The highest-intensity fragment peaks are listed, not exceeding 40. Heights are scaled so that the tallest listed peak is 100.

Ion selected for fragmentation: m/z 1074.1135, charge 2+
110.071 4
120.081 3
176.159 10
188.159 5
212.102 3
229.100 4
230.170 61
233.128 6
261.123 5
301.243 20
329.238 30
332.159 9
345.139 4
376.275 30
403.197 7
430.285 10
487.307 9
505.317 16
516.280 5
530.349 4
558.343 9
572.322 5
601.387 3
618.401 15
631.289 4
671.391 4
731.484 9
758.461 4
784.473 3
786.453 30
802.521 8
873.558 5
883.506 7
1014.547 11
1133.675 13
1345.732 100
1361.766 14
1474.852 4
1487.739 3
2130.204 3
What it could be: {"[TMT6plex]-VTGADIPMPYAALLEK[TMT6plex]": "99%"}
Chemical formula: C93[13C]8H165N19[15N]2O27S
Calculated monoisotopic mass: 2146.2114 Da
Share of listed intensity explained: 71%
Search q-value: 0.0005
Species: Nematostella vectensis
Order not shown by the fragments: P9-Y10
Labelled peaks: 229.100 -> int(PM), 230.170 -> whole tag, 233.128 -> int(PY-CO), 261.123 -> int(PY), 301.243 -> a1, 329.238 -> b1, 332.159 -> int(PYA), 345.139 -> int(TGAD), 376.275 -> y1, 403.197 -> int(PYAA), 430.285 -> b2, 487.307 -> b3, 505.317 -> y2, 516.280 -> int(PYAAL), 530.349 -> a4, 558.343 -> b4, 618.401 -> y3, 631.289 -> int(PMPYAA), 731.484 -> y4, 758.461 -> a6, 786.453 -> b6, 802.521 -> y5, 873.558 -> y6, 883.506 -> b7, 1014.547 -> b8, 1133.675 -> y8, 1361.766 -> y10, 1474.852 -> y11

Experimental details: Sampled organism(s): Nematostella vectensis. Protease for the digest: trypsin. Measurements were performed with Q Exactive as the instrument.